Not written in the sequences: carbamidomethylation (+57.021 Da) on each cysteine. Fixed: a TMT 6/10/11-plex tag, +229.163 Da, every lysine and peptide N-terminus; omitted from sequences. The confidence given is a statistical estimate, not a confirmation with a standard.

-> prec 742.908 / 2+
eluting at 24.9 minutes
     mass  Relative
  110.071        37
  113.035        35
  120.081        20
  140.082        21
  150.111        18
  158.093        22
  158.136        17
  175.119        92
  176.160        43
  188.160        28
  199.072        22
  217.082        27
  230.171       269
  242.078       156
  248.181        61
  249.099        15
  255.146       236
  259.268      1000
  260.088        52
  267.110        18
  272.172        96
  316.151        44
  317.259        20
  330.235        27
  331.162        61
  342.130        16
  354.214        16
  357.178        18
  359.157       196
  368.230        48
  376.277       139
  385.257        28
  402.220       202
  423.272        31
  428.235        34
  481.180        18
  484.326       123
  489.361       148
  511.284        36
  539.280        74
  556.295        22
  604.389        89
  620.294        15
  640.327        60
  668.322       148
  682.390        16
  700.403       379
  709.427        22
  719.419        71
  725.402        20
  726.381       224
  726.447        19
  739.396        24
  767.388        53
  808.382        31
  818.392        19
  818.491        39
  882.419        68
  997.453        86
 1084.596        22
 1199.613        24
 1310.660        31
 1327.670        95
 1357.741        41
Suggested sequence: GDHEVNDIK, very strong
Mods: only the fixed ones | Calculated mass: 1483.8037 Da | Matched intensity: 25% | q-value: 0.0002 | Taxon: Bacillus subtilis | Measured neutral mass: 1483.801 Da | Residues the ladder does not order: G1-D2
Matched peaks: 376.28 y(1), 489.36 y(2), 604.39 y(3), 402.22 b(2), 539.28 b(3), 668.32 b(4), 767.39 b(5), 511.28 a(3), 640.33 a(4), 739.40 a(5), 110.07 imm. H, 230.17 cleaved tag

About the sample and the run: Biological source: Bacillus subtilis PY79. Recorded for this sample: strain: PY79; material: mature spores; extract: high pH reversed-phase peptide fraction; fraction: 1. Digested with trypsin. Instrument | Orbitrap Fusion.